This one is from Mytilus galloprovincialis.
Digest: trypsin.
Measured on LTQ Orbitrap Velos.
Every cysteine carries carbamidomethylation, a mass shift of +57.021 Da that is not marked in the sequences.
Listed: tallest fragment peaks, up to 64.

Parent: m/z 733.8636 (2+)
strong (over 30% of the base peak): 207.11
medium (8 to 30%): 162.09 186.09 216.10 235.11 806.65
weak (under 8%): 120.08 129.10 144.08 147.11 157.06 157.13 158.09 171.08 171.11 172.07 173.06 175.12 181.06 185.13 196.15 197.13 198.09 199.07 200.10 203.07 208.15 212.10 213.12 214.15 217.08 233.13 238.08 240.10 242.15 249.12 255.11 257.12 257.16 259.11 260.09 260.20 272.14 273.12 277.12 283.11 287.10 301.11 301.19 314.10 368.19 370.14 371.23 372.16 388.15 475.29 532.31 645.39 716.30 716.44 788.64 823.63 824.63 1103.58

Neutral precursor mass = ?
1465.713 Da, from (m/z − 1.00728) × 2.

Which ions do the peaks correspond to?
  147.11 y1
  260.20 y2
  475.29 y4
  532.31 y5
  645.39 y6
  716.44 y7
  1103.58 y11
  235.11 b2
  129.10 y1-H2O
  371.23 y3-NH3
  207.11 a2
  157.13 int. AL-CO
  158.09 int. GQ-CO
  171.11 int. LG
  173.06 int. DG
  185.13 int. AL
  186.09 int. GQ
  198.09 int. SQ-H2O
  199.07 int. ES-H2O
  200.10 int. QA
  203.07 int. SD
  214.15 int. QI-CO
  216.10 int. SQ
  217.08 int. ES
  242.15 int. QI
  249.12 int. FE-CO
  255.11 int. GSQ-H2O
  257.12 int. GQA
  259.11 int. FE-H2O
  260.09 int. SDG
  273.12 int. GSQ
  277.12 int. FE
  301.11 int. DGQ
  388.15 int. SDGQ
  120.08 immonium F

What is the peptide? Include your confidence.
1. SFESDGQALGSQIK - very high, 99%

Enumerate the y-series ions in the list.
y1, y2, y4, y5, y6, y7 and y11.

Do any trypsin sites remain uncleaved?
None were missed.